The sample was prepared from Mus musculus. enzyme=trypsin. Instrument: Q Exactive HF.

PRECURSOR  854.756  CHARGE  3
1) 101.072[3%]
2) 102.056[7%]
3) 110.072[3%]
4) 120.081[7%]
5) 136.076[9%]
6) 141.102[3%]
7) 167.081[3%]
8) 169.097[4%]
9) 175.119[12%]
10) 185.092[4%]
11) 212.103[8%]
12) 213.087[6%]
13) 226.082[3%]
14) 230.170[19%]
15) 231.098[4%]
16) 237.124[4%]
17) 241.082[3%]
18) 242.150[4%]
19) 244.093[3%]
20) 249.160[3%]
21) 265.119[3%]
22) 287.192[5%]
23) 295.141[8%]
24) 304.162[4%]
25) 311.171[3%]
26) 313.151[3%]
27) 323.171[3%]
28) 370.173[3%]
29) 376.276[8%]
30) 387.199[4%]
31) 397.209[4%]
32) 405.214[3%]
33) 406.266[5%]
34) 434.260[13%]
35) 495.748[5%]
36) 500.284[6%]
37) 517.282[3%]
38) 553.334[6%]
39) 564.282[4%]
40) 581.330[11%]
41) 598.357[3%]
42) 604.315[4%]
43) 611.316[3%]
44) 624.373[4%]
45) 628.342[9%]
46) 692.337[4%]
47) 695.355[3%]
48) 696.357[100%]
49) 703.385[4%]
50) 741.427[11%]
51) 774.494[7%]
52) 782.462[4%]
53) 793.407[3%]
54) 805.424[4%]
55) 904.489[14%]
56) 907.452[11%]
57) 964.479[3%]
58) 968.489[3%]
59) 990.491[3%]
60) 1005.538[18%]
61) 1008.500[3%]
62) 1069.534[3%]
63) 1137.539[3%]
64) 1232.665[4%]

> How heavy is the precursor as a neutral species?
First m/z − 1.00728, then × 3: 2561.246 Da.

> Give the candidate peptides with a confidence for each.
{"(+229.16)-GFFDPNTEENLTYLQLM(+15.99)ER": "almost certain"}

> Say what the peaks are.
101.072 imm Q, 102.056 imm E, 120.081 imm F, 136.076 imm Y, 175.119 y(1), 185.092 int. DP-CO, 212.103 int. PN, 213.087 int. DP, 226.082 int. EN-H2O, 230.170 intact tag, 231.098 int. TE, 237.124 int. TY-CO, 242.150 int. LQ, 244.093 int. EN, 265.119 int. TY, 287.192 b(1), 295.141 int. PNT-H2O, 304.162 y(2), 313.151 int. PNT, 387.199 y(3)-CH4SO, 405.214 int. YLQ, 406.266 a(2), 434.260 b(2), 500.284 y(4)-CH4SO, 553.334 a(3), 564.282 y(4), 581.330 b(3), 628.342 y(5)-CH4SO, 692.337 y(5), 696.357 b(4), 741.427 y(6)-CH4SO, 793.407 b(5), 805.424 y(6), 904.489 y(7)-CH4SO, 907.452 b(6), 968.489 y(7), 990.491 b(7)-H2O, 1005.538 y(8)-CH4SO, 1008.500 b(7), 1069.534 y(8), 1137.539 b(8), 1232.665 y(10)-CH4SO